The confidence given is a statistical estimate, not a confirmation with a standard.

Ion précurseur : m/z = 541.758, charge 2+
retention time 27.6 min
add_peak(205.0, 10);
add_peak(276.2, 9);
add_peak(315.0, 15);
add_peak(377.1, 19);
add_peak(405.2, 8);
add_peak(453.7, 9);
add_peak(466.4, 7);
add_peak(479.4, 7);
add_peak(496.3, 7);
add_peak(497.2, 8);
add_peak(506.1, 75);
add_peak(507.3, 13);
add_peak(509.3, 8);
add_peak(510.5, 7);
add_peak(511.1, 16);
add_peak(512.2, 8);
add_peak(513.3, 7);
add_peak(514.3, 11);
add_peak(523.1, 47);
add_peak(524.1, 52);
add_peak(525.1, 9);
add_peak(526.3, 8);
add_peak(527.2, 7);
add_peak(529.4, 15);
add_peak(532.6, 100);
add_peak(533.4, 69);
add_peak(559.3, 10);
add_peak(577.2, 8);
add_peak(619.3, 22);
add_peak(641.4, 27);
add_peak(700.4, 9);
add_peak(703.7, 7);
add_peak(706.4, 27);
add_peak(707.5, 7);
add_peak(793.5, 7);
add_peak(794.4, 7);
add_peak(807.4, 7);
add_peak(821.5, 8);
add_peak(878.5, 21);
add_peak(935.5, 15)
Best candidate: FGGDSITETR (confidence 99%)
Chemical formula: C45H71N13O18; Backbone bonds with an ion: 8 of 9; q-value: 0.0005; Precursor neutral mass: 1081.501 Da
Annotated peaks: b2 (205.0); y2 (276.2); b4 (377.1); y3 (405.2); y4 (506.1); y4 isotope (507.3); parent-H2O++ (532.6); b6-H2O (559.3); b6 (577.2); y5 (619.3); y6 (706.4); y6 isotope (707.5); b8 (807.4); y7 (821.5); y8 (878.5); y9 (935.5)

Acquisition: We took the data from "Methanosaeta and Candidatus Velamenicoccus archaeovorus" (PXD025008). Sample conditions: run type: fraction series; organism: Methanosaeta and Candidatus Velamenicoccus archaeovorus (enrichment culture); material: cells; medium: methanogenic medium with limonene as carbon source; fraction: gel slice 02. Digestion of the proteins employed trypsin. The instrument in this experiment was LTQ Orbitrap Velos; ions were fragmented by CID. The fragment scans are low resolution (about ±0.5 m/z).